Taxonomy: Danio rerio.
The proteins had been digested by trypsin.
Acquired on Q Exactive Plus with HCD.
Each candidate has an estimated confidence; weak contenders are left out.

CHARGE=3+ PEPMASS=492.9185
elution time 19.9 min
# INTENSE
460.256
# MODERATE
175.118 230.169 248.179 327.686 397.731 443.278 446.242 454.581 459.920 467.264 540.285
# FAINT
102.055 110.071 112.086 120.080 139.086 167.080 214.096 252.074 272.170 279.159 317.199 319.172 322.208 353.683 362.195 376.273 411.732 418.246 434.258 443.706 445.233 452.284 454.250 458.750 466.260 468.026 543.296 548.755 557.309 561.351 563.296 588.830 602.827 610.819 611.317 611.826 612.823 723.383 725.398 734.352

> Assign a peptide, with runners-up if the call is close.
(+229.16)-SEPIS(+79.97)PPRER
P(correct): 99%

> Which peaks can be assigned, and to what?
imm. E at 102.06 | imm. R-NH3 at 112.09 | y1 at 175.12 | whole tag at 230.17 | y4²⁺ at 279.16 | b1 at 317.20 | y5-NH3²⁺ at 319.17 | y5²⁺ at 327.69 | y6-H3PO4²⁺ at 362.20 | a2 at 418.25 | b2 at 446.24 | y3 at 460.26 | y8-H3PO4²⁺ at 467.26 | y4-NH3 at 540.29 | b3 at 543.30 | y4 at 557.31 | b9-H3PO4²⁺ at 602.83 | y6-H3PO4 at 723.38 | b5-H3PO4 at 725.40

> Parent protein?
Myocyte enhancer factor 2aa isoform X1 (mef2aa, A0AB32T6Z3), residues 425 to 434.